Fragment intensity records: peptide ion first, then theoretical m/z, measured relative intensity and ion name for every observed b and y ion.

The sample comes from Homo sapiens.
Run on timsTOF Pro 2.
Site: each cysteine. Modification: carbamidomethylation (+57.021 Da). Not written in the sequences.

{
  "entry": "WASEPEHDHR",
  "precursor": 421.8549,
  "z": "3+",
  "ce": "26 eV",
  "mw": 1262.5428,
  "msms": {"312.178": [0.70, "y2+"],"395.683": [0.48, "y6++"],"427.205": [0.34, "y3+"],"564.264": [0.33, "y4+"],"790.359": [1.00, "y6+"],"919.402": [0.17, "y7+"]}
}

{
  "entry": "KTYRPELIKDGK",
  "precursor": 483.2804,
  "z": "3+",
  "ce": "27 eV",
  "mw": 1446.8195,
  "msms": {"319.161": [0.29, "y3+"],"447.256": [0.24, "y4+"],"528.314": [0.10, "y9++"],"549.314": [0.27, "b4+"],"560.340": [0.29, "y5+"],"609.846": [0.11, "y10++"],"651.364": [1.00, "b11++"],"660.370": [0.81, "y11++"],"775.410": [0.10, "b6+"],"888.494": [0.25, "b7+"],"899.520": [0.25, "y8+"],"1001.578": [0.22, "b8+"]}
}

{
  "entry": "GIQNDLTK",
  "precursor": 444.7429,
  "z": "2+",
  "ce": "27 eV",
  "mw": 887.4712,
  "msms": {"248.160": [0.23, "y2+"],"299.171": [0.12, "b3+"],"361.245": [0.45, "y3+"],"476.271": [0.40, "y4+"],"590.314": [0.43, "y5+"],"718.373": [1.00, "y6+"]}
}

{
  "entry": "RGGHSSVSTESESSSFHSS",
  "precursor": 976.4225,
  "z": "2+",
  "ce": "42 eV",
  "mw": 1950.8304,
  "msms": {"330.141": [0.53, "y3+"],"408.210": [0.14, "b4+"],"477.209": [0.46, "y4+"],"582.274": [0.88, "b6+"],"651.273": [0.38, "y6+"],"738.305": [0.12, "y7+"],"998.465": [1.00, "b10+"],"1214.540": [0.31, "b12+"],"1301.572": [0.49, "b13+"],"1388.604": [0.12, "b14+"],"1475.636": [0.15, "b15+"],"1622.704": [0.37, "b16+"]}
}

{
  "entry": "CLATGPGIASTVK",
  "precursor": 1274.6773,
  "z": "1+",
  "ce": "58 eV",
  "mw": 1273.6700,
  "msms": {"434.261": [0.74, "y4+"],"505.298": [0.25, "y5+"],"770.387": [0.86, "b8+"],"772.456": [0.16, "y8+"],"829.478": [0.93, "y9+"],"841.424": [1.00, "b9+"],"930.525": [0.41, "y10+"],"1029.503": [0.12, "b11+"],"1128.572": [0.27, "b12+"]}
}

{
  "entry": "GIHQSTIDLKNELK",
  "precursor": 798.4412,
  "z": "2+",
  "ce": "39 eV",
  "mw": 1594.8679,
  "msms": {"260.197": [0.46, "y2+"],"308.172": [0.57, "b3+"],"389.239": [0.09, "y3+"],"436.230": [0.72, "b4+"],"503.282": [0.71, "y4+"],"523.262": [1.00, "b5+"],"624.310": [0.10, "b6+"],"631.377": [0.18, "y5+"],"737.394": [0.21, "b7+"],"744.461": [0.43, "y6+"],"852.421": [0.57, "b8+"],"859.488": [0.10, "y7+"],"965.505": [0.51, "b9+"],"972.572": [0.59, "y8+"],"1073.620": [0.24, "y9+"],"1093.600": [0.43, "b10+"],"1160.652": [0.64, "y10+"],"1288.711": [0.84, "y11+"],"1336.686": [0.23, "b12+"],"1425.770": [0.22, "y12+"],"1449.770": [0.37, "b13+"]}
}

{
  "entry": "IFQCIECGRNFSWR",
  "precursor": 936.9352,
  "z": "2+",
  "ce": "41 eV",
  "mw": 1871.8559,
  "msms": {"261.160": [0.79, "b2+"],"448.230": [0.43, "y3+"],"595.299": [0.54, "y4+"],"709.342": [0.63, "y5+"],"1164.529": [0.66, "b9+"],"1278.572": [0.60, "b10+"],"1425.640": [1.00, "b11+"]}
}

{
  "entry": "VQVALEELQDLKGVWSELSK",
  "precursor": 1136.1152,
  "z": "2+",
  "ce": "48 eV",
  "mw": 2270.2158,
  "msms": {"234.145": [0.42, "y2+"],"398.240": [0.53, "b4+"],"511.324": [1.00, "b5+"],"563.304": [0.27, "y5+"],"749.383": [0.15, "y6+"],"769.409": [0.41, "b7+"],"882.493": [0.13, "b8+"],"905.473": [0.80, "y8+"],"1010.552": [0.13, "b9+"],"1033.568": [0.29, "y9+"],"1125.579": [0.85, "b10+"],"1146.652": [0.13, "y10+"],"1238.663": [0.15, "b11+"]}
}

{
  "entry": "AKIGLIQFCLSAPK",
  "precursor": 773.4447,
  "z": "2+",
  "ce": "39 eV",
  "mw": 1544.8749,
  "msms": {"200.139": [0.24, "b2+"],"244.166": [0.40, "y2+"],"313.223": [0.54, "b3+"],"315.203": [0.45, "y3+"],"370.245": [0.50, "b4+"],"402.235": [0.86, "y4+"],"483.329": [0.52, "b5+"],"515.319": [0.53, "y5+"],"596.413": [0.64, "b6+"],"675.349": [1.00, "y6+"],"724.472": [0.47, "b7+"],"822.418": [0.61, "y7+"],"950.476": [0.75, "y8+"],"1031.571": [0.20, "b9+"],"1063.560": [0.52, "y9+"],"1144.655": [0.20, "b10+"],"1176.645": [0.42, "y10+"],"1231.687": [0.09, "b11+"],"1233.666": [0.57, "y11+"],"1302.724": [0.09, "b12+"],"1346.750": [0.24, "y12+"]}
}

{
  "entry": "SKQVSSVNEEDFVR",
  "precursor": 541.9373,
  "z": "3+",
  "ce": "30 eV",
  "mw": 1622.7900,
  "msms": {"274.187": [0.35, "y2+"],"344.193": [1.00, "b3+"],"421.256": [0.85, "y3+"],"443.261": [0.98, "b4+"],"454.709": [0.42, "y7++"],"665.325": [0.58, "y5+"],"794.368": [0.16, "y6+"],"1007.479": [0.68, "y8+"]}
}

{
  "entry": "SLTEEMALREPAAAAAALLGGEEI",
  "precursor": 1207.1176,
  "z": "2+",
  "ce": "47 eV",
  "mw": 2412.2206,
  "msms": {"504.230": [0.16, "y5+"],"617.314": [0.53, "y6+"],"730.398": [1.00, "y7+"],"801.435": [0.17, "y8+"],"1160.562": [0.31, "b10+"],"1328.651": [0.30, "b12+"],"1470.726": [0.33, "b14+"],"1612.800": [0.84, "b16+"]}
}